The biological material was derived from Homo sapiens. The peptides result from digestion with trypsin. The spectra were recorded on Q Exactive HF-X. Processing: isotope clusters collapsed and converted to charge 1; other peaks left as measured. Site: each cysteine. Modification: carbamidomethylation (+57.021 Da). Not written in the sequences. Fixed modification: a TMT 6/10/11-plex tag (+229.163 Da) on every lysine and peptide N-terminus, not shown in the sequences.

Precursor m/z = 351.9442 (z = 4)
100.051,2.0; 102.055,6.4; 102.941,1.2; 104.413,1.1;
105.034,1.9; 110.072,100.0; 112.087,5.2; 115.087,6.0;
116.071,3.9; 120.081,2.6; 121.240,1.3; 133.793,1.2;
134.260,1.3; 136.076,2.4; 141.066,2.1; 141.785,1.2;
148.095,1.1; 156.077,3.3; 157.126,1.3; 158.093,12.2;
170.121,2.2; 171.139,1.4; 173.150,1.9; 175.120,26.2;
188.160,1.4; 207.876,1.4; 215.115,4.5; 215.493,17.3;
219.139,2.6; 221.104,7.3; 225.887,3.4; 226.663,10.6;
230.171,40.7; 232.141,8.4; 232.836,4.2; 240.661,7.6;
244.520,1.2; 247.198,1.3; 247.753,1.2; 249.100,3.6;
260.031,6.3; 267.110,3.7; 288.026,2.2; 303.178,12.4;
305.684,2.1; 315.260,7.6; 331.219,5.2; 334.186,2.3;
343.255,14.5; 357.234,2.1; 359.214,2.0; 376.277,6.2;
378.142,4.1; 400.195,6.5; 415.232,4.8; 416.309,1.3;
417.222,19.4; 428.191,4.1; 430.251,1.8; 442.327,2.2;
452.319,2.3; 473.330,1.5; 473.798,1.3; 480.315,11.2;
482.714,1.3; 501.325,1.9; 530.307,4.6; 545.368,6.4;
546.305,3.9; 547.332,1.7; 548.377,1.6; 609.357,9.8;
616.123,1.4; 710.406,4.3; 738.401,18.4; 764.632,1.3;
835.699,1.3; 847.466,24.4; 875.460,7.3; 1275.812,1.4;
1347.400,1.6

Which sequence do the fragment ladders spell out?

The precursor's neutral mass is 1403.748 Da, given m/z 351.9442 and charge 4+.

The y-ion series, read from the C-terminus, with a start of 19.018 (water plus a proton):
y1 175.120: +156.102 = R
y2 232.141: +57.021 = G
y3 303.178: +71.037 = A
y4 417.222: +114.044 = N
y5 530.307: +113.085 = L/I
From the final y ion to the full peptide (MH+): 874.45 = an unresolved gap

b series, read from the N-terminus, beginning at a proton (1.007):
b1 343.255: +342.248 = L/I with the terminal +229.16
b2 480.315: +137.060 = H
b3 609.357: +129.042 = E
b4 738.401: +129.044 = E
b5 875.460: +137.059 = H

Matched peptide: LHEEHINAGR. Calculated mass: 1403.747 Da. Caveat: nothing in these steps tells L from I.

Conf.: 99%
Identified fragments: H immonium 110.072; tag ion 230.171; y1 175.120; a5 847.466; y4 417.222; b4 738.401; b1 343.255; y3 303.178; y1-NH3 158.093; b2 480.315; b3 609.357; y2 232.141; b2^2+ 240.661; a1 315.260; b5 875.460; y4-NH3 400.195; E immonium 102.055; R-NH3 immonium 112.087; y5 530.307; y2-NH3 215.115; a4 710.406; int HE 267.110; int HE-H2O 249.100; a2 452.319; y6^2+ 334.186